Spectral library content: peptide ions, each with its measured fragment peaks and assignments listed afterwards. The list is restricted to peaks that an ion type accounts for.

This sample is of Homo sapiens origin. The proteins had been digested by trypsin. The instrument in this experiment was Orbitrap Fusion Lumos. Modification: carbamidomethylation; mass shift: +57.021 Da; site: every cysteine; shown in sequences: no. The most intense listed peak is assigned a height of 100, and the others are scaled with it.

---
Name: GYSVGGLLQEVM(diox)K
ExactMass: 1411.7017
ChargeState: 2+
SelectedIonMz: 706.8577
mz_values: [101.072, 102.055, 129.103, 130.086, 136.077, 143.118, 147.114, 171.114, 193.098, 201.125, 221.093, 228.135, 229.119, 242.150, 290.115, 308.125, 310.144, 389.184, 409.214, 538.259, 649.286, 666.312, 779.402, 892.478, 949.506, 1006.529, 1105.601, 1192.631]
intensity_values: [20, 10, 52, 13, 58, 16, 27, 13, 49, 17, 29, 14, 20, 11, 47, 28, 20, 10, 14, 21, 15, 20, 31, 11, 23, 100, 16, 18]
annotation: ["imm(Q)", "imm(E)", "y1-H2O", "y1-NH3", "imm(Y)", "int(GL-CO)", "y1", "int(GL)", "a2", "int(EV-CO)", "b2", "int(GGL)", "int(EV)", "int(LQ)", "b3-H2O", "b3", "y2", "b4-H2O", "y3", "y4", "y5-NH3", "y5", "y6", "y7", "y8", "y9", "y10", "y11"]
Probability correct: 90%

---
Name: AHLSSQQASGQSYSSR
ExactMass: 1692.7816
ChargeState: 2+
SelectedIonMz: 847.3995
mz_values: [101.071, 110.071, 175.119, 181.109, 209.104, 223.157, 251.152, 322.187, 784.367, 803.378, 838.393, 871.398, 942.432, 1070.498, 1198.555, 1285.577, 1372.617, 1485.684]
intensity_values: [13, 53, 28, 16, 100, 21, 29, 49, 16, 15, 28, 25, 29, 20, 17, 21, 56, 50]
annotation: ["imm(Q)", "imm(H)", "y1", "a2", "b2", "int(HL-CO)", "int(HL)", "b3", "y7", "y15-NH3++", "precursor-H2O++", "y8", "y9", "y10", "y11", "y12", "y13", "y14"]
Probability correct: 99%

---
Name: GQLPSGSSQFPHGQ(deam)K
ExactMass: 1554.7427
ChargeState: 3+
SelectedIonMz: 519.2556
mz_values: [110.071, 120.081, 129.102, 147.113, 157.097, 158.091, 169.061, 183.149, 185.092, 186.087, 211.144, 224.103, 235.119, 242.114, 282.144, 299.171, 329.146, 333.177, 419.867, 421.182, 470.236, 537.253, 544.235, 567.288, 572.263, 580.770, 620.292, 629.297, 685.839, 714.358, 825.393, 929.448, 1016.483, 1073.501, 1142.519, 1160.535]
intensity_values: [2, 5, 3, 4, 10, 2, 34, 3, 11, 100, 2, 3, 2, 3, 2, 11, 4, 11, 9, 2, 6, 4, 3, 28, 2, 9, 6, 46, 7, 10, 3, 8, 5, 14, 3, 22]
annotation: ["imm(H)", "imm(F)", "y1-H2O", "y1", "int(PS-CO)", "a2", "b2-NH3", "int(LP-CO)", "int(PS)", "b2", "int(LP)", "int(PSG-H2O)", "int(PH)", "int(PSG)", "b3-NH3", "b3", "int(PSGS)", "y3", "y12+++", "int(PHGQ(deam))", "y4", "y10++", "int(PSGSSQ)", "y5", "y11-NH3++", "y11++", "y12-H2O++", "y12++", "y13++", "y6", "y7-NH3", "y8", "y9", "y10", "y11-H2O", "y11"]
Probability correct: 98%